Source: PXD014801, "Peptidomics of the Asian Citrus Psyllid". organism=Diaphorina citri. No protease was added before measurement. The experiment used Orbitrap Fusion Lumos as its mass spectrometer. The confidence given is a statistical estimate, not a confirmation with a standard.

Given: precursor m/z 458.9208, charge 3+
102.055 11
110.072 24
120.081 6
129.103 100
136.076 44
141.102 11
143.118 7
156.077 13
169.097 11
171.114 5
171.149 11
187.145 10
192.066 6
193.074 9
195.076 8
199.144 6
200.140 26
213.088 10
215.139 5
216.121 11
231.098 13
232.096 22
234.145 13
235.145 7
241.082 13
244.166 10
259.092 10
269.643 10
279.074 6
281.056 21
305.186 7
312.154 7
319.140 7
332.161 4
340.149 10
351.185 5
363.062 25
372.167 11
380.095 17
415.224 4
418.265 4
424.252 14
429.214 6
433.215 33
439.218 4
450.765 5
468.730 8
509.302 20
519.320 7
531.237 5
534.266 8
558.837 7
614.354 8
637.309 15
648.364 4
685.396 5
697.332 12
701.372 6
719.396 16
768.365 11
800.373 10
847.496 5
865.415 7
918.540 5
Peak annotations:
mz,ion
102.055,a_1
231.098,a_2
234.145,y_2
241.082,b_2-H2O
259.092,b_2
305.186,y_3
340.149,b_3-H2O
415.224,internal AETL
418.265,y_4
424.252,y_8^2
439.218,b_4-H2O
450.765,y_9-H2O^2
509.302,y_10^2
519.320,y_5
558.837,y_11^2
614.354,y_12-H2O^2
648.364,y_6
701.372,y_7-H2O
719.396,y_7
847.496,y_8
918.540,y_9
Best hit: EEVVAKAETLAKS
Match probability: 99%
Other contenders: none in contention
Chemical formula: C59H103N15O22
Calculated monoisotopic mass: 1373.7402 Da
Precursor mass error: +0.3 ppm
Bond coverage: 10 of 12
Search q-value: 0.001
Protein: ATP synthase subunit beta (LOC103512041, A0A3Q0J398)
Protein positions: 283-295
Protein's organism: Diaphorina citri
Measured neutral mass: 1373.741 Da
Order not fixed by the main ion series: K12-S13